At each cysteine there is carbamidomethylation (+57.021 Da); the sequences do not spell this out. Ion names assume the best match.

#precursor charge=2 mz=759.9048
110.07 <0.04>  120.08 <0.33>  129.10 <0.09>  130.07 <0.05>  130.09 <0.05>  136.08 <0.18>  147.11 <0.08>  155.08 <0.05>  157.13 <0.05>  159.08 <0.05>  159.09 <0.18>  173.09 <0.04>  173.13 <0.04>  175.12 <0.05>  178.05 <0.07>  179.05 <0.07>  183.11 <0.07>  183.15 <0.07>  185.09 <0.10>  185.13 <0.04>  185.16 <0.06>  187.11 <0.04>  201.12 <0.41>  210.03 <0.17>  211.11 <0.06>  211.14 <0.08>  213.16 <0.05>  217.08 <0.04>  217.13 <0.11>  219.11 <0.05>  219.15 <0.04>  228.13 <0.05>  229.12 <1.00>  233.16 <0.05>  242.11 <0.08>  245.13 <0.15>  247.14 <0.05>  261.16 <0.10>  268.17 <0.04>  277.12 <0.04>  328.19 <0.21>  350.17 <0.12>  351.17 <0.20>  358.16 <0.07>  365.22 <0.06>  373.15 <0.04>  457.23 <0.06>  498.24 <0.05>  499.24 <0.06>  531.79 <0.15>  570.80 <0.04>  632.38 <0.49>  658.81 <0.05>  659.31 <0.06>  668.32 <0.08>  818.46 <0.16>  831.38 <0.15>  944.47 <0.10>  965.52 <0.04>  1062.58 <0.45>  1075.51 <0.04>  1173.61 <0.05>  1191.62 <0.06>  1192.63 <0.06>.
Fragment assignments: 147.11 = y1, 365.22 = y3, 632.38 = y6, 818.46 = y7, 965.52 = y8, 1062.58 = y9, 531.79 = y9^2, 1191.62 = y10, 229.12 = b2, 328.19 = b3, 457.23 = b4, 129.10 = y1-H2O, 130.09 = y1-NH3, 1173.61 = y10-H2O, 211.11 = b2-H2O, 201.12 = a2, 155.08 = internal PG, 217.13 = internal PF-CO, 219.11 = internal FA, 233.16 = internal LF-CO, 245.13 = internal PF, 261.16 = internal LF, 268.17 = internal PGL, 358.16 = internal EVE, 120.08 = imm F, 159.09 = imm W, 1192.63 = y10+i
Peptide call: VEVEPFWPGLFAK (very high)
Elemental formula: C76H107N15O18 | Monoisotopic mass: 1517.7919 Da | Share of listed intensity explained: 64% | Bond coverage: 8 of 12 | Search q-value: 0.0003 | Taxon: Porites lobata | Order not shown by the fragments: V1-E2, P8-L10, F11-A12

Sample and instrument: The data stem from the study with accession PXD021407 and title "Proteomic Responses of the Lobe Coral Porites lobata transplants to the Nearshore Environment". Taxon: Porites lobata. Recorded for this sample: material: coral fragment; extract: host S9 post-mitochondrial protein fraction, tryptic digest. The enzyme used for digestion was trypsin. Mass spectrometer: Q Exactive. Fragmentation method: HCD.